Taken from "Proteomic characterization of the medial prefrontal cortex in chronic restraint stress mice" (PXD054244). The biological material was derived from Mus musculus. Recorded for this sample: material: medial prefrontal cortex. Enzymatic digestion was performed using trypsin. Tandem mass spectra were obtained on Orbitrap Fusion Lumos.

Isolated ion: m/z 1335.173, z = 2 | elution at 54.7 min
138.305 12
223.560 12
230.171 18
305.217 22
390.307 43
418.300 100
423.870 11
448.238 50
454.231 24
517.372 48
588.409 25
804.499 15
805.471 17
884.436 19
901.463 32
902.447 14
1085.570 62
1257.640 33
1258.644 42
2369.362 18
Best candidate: [+304.2071]-LVATDGAFSMDGDIAPLQDIC[+57.0215]R
How sure: fairly high, 90%
Molecular formula: C108[13C]7H186N28[15N]2O38S2
Explained intensity: 81%
Cleavages seen: 7 of 21
From protein: 2-amino-3-ketobutyrate coenzyme A ligase, mitochondrial (Gcat, O88986)
Organism: Mus musculus
Observed mass: 2668.331 Da
Residues whose order the peaks leave open: T4-D11, G12-D13, I14-A15, P16-D19, I20-R22
What each peak is:
  305.217 intact tag
  390.307 a1+
  418.300 b1+
  448.238 y3+
  454.231 int. PLQD
  517.372 b2+
  588.409 b3+
  884.436 y7-NH3+
  901.463 y7+
  1085.570 y9+
  1257.640 y11+
  1258.644 y11+ 13C